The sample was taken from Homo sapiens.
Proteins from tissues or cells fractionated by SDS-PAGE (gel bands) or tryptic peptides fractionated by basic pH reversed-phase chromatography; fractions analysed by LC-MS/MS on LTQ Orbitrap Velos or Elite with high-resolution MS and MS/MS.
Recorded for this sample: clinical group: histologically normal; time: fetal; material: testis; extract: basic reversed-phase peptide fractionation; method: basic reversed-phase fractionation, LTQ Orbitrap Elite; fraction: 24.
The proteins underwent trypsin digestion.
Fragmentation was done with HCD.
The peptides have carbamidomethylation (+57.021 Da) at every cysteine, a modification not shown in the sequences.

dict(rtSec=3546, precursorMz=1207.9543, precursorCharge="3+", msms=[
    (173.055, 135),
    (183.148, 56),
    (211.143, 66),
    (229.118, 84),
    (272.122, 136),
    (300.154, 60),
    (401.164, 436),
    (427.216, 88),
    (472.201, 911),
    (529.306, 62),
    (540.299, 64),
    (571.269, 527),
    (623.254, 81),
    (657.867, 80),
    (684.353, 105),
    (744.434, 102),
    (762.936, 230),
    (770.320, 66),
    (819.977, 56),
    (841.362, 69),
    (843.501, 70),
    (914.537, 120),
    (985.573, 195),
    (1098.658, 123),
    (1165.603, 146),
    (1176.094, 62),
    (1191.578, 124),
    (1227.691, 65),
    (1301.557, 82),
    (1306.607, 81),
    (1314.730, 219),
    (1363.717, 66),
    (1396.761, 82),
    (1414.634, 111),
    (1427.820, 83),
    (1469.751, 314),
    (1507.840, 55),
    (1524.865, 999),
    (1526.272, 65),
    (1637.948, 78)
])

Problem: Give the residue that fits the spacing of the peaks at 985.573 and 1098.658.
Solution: Taking the difference yields 113.085, in agreement with leucine or isoleucine (L/I), residue mass 113.084.

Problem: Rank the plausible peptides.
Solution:
1. (+43.01)-EVEAVIPDHCIFASNTSALPISEIAAVSKRPEK, secure, 99%

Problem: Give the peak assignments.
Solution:
173.055 b1
183.148 internal IP-CO
211.143 internal IP
229.118 internal VE
272.122 b2
300.154 internal VEA
401.164 b3
427.216 internal PISE
472.201 b4
529.306 y4
540.299 internal PISEI
571.269 b5
623.254 internal PDHCI
657.867 y12++
684.353 b6
744.434 y6
762.936 y14++
770.320 internal PDHCIF
843.501 y7
914.537 y8
985.573 y9
1098.658 y10
1227.691 y11
1306.607 b11
1314.730 y12
1363.717 y25++
1427.820 y13
1469.751 y27++
1507.840 y14-NH3
1524.865 y14
1637.948 y15